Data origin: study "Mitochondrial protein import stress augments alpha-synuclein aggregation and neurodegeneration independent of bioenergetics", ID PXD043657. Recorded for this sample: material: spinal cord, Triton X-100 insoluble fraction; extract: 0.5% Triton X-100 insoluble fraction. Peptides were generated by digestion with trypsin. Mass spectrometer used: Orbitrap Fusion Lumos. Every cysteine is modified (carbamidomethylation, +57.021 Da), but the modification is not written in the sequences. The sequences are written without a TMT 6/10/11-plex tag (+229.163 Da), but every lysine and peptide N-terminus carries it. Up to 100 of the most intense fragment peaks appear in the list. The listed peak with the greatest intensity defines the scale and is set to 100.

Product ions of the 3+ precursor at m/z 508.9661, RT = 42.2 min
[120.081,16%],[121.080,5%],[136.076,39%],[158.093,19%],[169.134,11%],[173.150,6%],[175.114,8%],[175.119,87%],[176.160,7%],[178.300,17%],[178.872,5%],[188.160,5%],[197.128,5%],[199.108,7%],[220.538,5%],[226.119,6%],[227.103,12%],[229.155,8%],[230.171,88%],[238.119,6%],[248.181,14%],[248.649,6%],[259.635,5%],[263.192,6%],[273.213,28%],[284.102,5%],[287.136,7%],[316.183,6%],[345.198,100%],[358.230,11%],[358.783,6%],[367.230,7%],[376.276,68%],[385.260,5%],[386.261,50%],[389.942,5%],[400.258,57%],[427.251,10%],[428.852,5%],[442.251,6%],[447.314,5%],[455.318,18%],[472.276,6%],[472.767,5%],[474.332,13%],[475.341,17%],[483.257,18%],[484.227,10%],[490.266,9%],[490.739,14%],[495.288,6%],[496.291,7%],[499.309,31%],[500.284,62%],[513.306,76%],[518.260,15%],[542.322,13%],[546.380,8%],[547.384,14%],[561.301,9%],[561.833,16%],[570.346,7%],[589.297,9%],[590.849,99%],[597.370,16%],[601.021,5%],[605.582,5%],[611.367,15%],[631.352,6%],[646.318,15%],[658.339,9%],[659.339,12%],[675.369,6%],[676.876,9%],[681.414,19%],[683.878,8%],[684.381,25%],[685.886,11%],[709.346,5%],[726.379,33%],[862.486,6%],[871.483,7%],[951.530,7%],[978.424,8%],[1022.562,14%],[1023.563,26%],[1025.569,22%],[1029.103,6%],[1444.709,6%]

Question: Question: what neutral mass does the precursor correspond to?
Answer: 1523.876 Da, obtained as 3 × (m/z − 1.00728).

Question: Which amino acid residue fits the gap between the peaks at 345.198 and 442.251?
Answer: gap=97.053; residue=proline (P); residue mass=97.053

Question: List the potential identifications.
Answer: DPKPEPVER - 0.99

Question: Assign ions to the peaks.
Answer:
- b1, 345.198
- y8++, 590.849
- whole tag, 230.171
- y1, 175.119
- b5++, 513.306
- y4, 500.284
- b3++, 400.258
- y6, 726.379
- int PKPE, 681.414
- y1-NH3, 158.093
- y4-NH3, 483.257
- b6++, 561.833
- b7++, 611.367
- y7++, 542.322
- y2-NH3, 287.136
- b2, 442.251
- y6-NH3, 709.346

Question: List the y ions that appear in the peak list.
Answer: y1, y4, y6, y7 and y8.

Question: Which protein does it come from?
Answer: Protein prune homolog 2 (Prune2, Q52KR3), residues 685 to 693.

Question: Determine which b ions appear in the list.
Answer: b1, b2, b3, b5, b6 and b7.